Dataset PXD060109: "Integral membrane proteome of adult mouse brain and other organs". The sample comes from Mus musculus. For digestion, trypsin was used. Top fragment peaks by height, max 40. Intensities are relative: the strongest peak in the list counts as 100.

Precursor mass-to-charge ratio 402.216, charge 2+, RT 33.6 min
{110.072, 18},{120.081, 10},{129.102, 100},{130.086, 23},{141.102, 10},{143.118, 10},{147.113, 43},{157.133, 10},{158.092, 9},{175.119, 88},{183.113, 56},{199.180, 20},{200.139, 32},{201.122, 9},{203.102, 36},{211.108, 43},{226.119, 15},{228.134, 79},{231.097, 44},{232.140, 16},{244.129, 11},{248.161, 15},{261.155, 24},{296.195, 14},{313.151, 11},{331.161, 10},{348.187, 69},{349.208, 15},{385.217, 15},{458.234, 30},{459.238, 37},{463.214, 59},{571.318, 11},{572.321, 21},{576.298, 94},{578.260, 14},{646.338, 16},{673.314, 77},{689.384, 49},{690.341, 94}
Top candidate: LNLDSNK [near certain]
Modifications: none; Calculated mass: 802.4185 Da; Share of listed intensity explained: 56%; Cleavages seen: 6 of 6; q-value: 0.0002; Observed mass: 802.417 Da
Fragment matches:
* 129.102 = y1-H2O
* 130.086 = y1-NH3
* 147.113 = y1
* 200.139 = a2
* 211.108 = b2-NH3
* 228.134 = b2
* 244.129 = y2-NH3
* 261.155 = y2
* 331.161 = y3-NH3
* 348.187 = y3
* 463.214 = y4
* 576.298 = y5
* 673.314 = y6-NH3
* 690.341 = y6